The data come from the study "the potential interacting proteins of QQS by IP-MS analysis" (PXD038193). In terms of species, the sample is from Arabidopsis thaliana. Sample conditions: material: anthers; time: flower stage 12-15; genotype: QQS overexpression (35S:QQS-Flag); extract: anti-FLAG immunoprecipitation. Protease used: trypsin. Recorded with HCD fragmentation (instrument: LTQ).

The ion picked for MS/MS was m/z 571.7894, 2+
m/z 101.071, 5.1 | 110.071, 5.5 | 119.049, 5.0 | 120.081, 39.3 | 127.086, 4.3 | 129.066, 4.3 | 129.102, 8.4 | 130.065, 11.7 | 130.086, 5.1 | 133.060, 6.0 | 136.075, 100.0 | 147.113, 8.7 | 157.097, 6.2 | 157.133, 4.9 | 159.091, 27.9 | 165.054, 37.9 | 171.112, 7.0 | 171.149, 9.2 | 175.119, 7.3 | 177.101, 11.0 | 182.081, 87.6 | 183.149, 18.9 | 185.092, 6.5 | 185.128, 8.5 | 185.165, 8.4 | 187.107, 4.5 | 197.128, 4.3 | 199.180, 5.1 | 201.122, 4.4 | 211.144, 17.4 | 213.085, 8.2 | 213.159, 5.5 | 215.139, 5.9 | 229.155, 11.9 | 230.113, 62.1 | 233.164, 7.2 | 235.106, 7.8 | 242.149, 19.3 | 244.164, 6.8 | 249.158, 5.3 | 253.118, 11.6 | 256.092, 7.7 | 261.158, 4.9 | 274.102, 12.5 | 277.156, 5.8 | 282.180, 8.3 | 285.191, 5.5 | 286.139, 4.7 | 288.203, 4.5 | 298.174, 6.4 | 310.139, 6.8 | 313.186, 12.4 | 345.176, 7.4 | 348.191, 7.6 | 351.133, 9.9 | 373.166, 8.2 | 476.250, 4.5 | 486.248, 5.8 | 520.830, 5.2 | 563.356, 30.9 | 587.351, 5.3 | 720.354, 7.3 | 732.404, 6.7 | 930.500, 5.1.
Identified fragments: 182.081 (y1) | 253.118 (y2) | 310.139 (y3) | 274.102 (b3) | 373.166 (b4) | 720.354 (b7) | 235.106 (y2-18) | 256.092 (b3-18) | 345.176 (a4) | 242.149 (internal-ALG) | 313.186 (internal-ALGA) | 348.191 (internal-LYA) | 136.075 (immonium Y)
Possible sequences:
#1 ASDVLYALGAY (confidence 99%)
Formula: C53H79N11O17
Precursor error: -1.1 ppm
Share of listed intensity explained: 36%
Backbone bonds with an ion: 6 of 10
Measured neutral mass: 1141.564 Da
Residues the ladder does not order: A1-D3, L5-A7